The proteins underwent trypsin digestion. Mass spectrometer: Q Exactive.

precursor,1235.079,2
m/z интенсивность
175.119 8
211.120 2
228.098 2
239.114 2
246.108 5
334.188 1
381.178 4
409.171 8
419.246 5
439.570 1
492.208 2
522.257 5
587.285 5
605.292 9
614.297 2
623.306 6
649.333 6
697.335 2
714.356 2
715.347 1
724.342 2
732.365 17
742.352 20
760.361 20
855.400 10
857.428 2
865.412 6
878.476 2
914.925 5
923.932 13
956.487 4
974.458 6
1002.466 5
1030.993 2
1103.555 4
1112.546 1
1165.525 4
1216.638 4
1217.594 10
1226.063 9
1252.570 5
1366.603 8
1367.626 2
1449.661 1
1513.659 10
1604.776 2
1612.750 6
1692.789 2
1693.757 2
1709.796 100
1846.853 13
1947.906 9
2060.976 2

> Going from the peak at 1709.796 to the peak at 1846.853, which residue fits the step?
Difference 137.057, in line with histidine (H) (residue mass 137.059).

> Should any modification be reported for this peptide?
No reportable modification.

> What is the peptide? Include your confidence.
{"SSAYLTHPVFNSYHSETEMLR": "99%"}

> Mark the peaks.
y1 175.119, internal-TH-CO 211.120, b3-H2O 228.098, internal-TH 239.114, b3 246.108, internal-HPV 334.188, a4 381.178, b4 409.171, y3 419.246, b5 522.257, b6-H2O 605.292, b6 623.306, y5 649.333, a7 732.365, b7-H2O 742.352, b7 760.361, y14^2 855.400, b8 857.428, y7 865.412, y15-H2O^2 914.925, y15^2 923.932, b9 956.487, y16^2 974.458, y8 1002.466, y17^2 1030.993, b10 1103.555, y18^2 1112.546, y9 1165.525, b11 1217.594, precursor-H2O^2 1226.063, y10 1252.570, y11 1366.603, b13-H2O 1449.661, y12 1513.659, b14 1604.776, y13 1612.750, y14-NH3 1692.789, y14 1709.796, y15 1846.853, y16 1947.906, y17 2060.976

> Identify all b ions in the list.
b3, b4, b5, b6, b7, b8, b9, b10, b11 and b14.